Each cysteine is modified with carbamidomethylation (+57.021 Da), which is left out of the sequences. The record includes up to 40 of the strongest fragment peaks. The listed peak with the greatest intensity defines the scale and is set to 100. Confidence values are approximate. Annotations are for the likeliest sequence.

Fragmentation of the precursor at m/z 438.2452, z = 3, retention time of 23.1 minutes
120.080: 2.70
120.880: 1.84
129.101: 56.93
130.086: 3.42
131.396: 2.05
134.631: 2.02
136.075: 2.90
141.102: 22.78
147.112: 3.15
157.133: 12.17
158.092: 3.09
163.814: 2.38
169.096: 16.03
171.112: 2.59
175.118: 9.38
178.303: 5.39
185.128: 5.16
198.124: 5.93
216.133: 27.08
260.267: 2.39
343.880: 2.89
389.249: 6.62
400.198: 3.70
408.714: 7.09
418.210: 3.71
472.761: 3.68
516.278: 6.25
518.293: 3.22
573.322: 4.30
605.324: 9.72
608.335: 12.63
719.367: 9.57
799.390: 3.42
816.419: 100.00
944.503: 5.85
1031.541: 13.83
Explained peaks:
y(1) +R	175.118
y(3) +TI	389.249
y(4) +E	518.293
y(5) +S	605.324
y(6) +N	719.367
y(7) +P	816.419
y(7)^2+	408.714
y(8) +K	944.503
y(8)^2+	472.761
y(9) +S	1031.541
y(9)^2+	516.278
y(11)^2+ +AI	608.335
b(2) +PA	169.096
y(1)-NH3	158.092
y(7)-NH3	799.390
y(7)-NH3^2+	400.198
a(2)	141.102
AI-CO internal	157.133
AI internal	185.128
SK-H2O internal	198.124
SK internal	216.133
Best candidate: PAISKPNSETIR - confident, 99%
Elemental formula: C56H97N17O19 | Matched intensity: 74% | Backbone bonds with an ion: 10 of 11 | Stretches of unproven order: T10-I11

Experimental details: Experimental condition: organism: Dichocoenia stokesii; material: coral nubbin (tissue with skeleton). Digestion was done with trypsin. Data acquired on Orbitrap Fusion Lumos.